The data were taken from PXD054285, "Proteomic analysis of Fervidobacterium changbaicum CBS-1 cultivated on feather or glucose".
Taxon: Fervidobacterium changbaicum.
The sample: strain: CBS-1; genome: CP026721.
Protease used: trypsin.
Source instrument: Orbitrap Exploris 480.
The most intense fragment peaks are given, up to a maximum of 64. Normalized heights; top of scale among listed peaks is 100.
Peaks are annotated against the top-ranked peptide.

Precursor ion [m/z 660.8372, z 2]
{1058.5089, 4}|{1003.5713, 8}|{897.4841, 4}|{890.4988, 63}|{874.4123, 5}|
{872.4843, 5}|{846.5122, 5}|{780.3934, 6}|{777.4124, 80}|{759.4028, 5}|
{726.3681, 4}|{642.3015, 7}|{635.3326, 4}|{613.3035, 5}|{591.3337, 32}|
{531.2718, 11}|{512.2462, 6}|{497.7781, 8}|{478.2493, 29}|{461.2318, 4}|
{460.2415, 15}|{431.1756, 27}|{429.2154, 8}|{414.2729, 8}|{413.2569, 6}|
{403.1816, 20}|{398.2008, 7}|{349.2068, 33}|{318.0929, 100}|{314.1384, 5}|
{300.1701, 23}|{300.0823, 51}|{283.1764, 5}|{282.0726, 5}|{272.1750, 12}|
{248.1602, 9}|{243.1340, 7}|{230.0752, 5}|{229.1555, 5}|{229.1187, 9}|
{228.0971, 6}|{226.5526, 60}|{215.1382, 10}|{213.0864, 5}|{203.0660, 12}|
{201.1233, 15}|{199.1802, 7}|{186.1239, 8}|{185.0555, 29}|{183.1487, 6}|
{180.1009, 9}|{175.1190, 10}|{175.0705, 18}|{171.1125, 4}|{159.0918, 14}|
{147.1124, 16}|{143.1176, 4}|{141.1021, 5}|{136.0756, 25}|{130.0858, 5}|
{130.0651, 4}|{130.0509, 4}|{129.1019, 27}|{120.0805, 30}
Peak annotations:
147.11 y1
248.16 y2
349.21 y3
478.25 y4
591.33 y5
777.41 y6
890.50 y7
1003.57 y8
203.07 b2
318.09 b3
431.18 b4
129.10 y1-H2O
130.09 y1-NH3
460.24 y4-H2O
759.40 y6-H2O
872.48 y7-H2O
185.06 b2-H2O
300.08 b3-H2O
175.07 a2
403.18 a4
201.12 internal-DI-CO
215.14 internal-IE-CO
229.12 internal-DI
243.13 internal-IE
272.18 internal-IW-CO
300.17 internal-IW
413.26 internal-IIW
429.22 internal-WIE
159.09 imm W
Potential peptides: {"DSDIIWIETTK": "99%"}
Calculated mass: 1319.6609 Da | Error: -0.8 ppm | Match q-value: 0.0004 | Protein match: Uncharacterized protein (CBS1_08515, A0ABX5QTA2) | Species: Fervidobacterium changbaicum | Order not shown by the fragments: D1-S2